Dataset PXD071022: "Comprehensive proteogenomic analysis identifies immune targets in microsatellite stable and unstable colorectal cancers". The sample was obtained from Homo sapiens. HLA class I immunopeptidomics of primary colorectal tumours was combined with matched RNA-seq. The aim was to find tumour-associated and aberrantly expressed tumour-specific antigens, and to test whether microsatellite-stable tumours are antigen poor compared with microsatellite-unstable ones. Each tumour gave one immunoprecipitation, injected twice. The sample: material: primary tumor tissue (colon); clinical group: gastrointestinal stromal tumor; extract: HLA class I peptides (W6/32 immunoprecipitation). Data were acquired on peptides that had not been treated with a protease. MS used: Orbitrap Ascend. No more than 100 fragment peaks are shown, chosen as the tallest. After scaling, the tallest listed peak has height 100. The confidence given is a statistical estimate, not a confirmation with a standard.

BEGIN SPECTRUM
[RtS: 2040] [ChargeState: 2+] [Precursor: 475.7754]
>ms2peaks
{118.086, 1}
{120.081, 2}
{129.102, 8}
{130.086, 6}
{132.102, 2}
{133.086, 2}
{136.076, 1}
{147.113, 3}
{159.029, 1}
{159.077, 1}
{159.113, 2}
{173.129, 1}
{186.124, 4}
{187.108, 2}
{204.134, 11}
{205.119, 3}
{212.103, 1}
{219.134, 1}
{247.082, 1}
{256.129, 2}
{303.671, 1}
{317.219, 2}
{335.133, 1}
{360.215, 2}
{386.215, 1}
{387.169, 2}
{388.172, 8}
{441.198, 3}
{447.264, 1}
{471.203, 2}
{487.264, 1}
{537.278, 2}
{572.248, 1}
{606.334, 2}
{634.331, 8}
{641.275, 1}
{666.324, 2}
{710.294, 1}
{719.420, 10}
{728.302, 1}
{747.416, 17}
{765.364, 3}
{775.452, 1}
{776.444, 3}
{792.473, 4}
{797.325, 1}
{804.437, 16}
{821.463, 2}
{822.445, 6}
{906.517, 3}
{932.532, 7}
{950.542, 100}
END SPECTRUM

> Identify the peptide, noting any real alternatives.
{"GTARTFLGK": "99%"}

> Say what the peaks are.
120.081 immonium F | 129.102 y_1-H2O | 130.086 y_1-NH3 | 147.113 y_1 | 159.077 b_2 | 186.124 y_2-H2O | 187.108 y_2-NH3 | 204.134 y_2 | 212.103 b_3-H2O | 317.219 y_3 | 386.215 b_4 | 447.264 y_8²⁺ | 487.264 b_5 | 606.334 a_6 | 634.331 b_6 | 719.420 a_7 | 747.416 b_7 | 775.452 y_7-NH3 | 776.444 a_8 | 792.473 y_7 | 804.437 b_8 | 950.542 parent